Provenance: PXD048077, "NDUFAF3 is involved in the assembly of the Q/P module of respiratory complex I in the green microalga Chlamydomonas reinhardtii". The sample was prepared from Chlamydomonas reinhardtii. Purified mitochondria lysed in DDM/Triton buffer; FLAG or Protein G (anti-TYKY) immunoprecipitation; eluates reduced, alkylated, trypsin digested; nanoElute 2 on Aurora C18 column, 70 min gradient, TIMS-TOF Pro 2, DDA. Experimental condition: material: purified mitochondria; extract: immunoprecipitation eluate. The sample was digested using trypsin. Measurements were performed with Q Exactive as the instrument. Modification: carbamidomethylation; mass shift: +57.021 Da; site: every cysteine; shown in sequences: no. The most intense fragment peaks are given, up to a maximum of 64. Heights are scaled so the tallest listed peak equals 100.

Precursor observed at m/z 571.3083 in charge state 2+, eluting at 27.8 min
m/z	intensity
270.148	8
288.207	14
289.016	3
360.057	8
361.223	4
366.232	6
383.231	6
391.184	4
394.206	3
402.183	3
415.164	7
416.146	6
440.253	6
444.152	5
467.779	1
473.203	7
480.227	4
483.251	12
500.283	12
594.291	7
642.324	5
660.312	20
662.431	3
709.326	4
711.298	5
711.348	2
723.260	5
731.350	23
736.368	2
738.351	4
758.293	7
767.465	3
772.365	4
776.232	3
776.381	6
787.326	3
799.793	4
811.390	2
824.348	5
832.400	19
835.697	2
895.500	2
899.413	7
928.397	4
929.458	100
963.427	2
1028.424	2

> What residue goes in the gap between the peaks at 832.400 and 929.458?
The gap comes to 97.058. The residue that fits is proline (P), residue mass 97.053.

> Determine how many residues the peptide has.
Length: 10 residues.

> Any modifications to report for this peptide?
Modifications to report: none.

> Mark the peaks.
288.207: y2 +IR
500.283: y4 +PD
660.312: y5 +C
731.350: y6 +A
832.400: y7 +T
929.458: y8 +P
642.324: b6
483.251: y4-NH3
383.231: internal LPTA
444.152: internal ACPD

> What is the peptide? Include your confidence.
1. VLPTACPDIR: high

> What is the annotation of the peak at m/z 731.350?
The peak at m/z 731.350 comes from y6, that is, the last 6 residues (ACPDIR), charge 1+.